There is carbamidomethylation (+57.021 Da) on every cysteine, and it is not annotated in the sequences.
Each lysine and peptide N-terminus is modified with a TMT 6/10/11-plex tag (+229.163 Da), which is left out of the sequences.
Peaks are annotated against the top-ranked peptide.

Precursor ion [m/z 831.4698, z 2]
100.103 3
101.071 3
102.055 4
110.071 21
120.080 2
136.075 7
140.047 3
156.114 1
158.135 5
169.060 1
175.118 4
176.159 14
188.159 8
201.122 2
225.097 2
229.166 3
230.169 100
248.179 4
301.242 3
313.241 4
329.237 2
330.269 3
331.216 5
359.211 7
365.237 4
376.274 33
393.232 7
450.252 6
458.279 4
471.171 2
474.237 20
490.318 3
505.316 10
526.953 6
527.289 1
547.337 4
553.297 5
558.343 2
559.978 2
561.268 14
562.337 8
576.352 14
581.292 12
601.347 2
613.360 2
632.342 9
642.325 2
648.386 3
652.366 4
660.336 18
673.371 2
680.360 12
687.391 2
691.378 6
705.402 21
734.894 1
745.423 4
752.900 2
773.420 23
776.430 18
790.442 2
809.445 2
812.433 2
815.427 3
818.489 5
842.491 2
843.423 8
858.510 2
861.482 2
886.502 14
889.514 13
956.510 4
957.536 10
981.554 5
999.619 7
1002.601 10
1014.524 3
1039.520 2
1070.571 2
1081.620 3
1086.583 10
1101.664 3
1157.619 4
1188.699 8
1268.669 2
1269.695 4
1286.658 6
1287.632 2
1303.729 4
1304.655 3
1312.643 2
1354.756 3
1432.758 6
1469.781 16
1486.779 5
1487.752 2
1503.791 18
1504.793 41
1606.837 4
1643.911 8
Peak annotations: {"376.274": "y1 +K", "505.316": "y2 +E", "576.352": "y3 +A", "776.430": "y5 +AE", "889.514": "y6 +L", "1002.601": "y7 +L", "1101.664": "y8 +V", "1188.699": "y9 +S", "1303.729": "y10 +D", "652.366": "y10^2+", "359.211": "b1 +E", "474.237": "b2 +D", "561.268": "b3 +S", "660.336": "b4 +V", "773.420": "b5 +L", "886.502": "b6 +L", "957.536": "b7 +A", "1086.583": "b8 +E", "1157.619": "b9 +A", "1286.658": "b10 +E", "558.343": "y3-H2O", "642.325": "b4-H2O", "331.216": "a1", "632.342": "a4", "745.423": "a5", "858.510": "a6", "102.055": "immonium E", "230.169": "whole tag"}
Interpretation: EDSVLLAEAEK - very strong, 99%
Molecular formula: C67[13C]8H126N14[15N]2O25
Calculated mass: 1660.9289 Da
Cleavages seen: 10 of 10
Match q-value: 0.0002
Protein match: Fibronectin type-III domain-containing protein (NEMVEDRAFT_v1g245242, A7SH50)
Taxon: Nematostella vectensis

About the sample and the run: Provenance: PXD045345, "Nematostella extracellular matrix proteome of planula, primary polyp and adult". The sample originates from Nematostella vectensis. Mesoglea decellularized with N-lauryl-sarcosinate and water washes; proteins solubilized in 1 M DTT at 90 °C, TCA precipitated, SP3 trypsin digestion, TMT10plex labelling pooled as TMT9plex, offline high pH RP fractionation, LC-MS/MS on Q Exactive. Sample conditions: material: decellularized mesoglea (extracellular matrix). The protease used was trypsin. These spectra were measured on Q Exactive.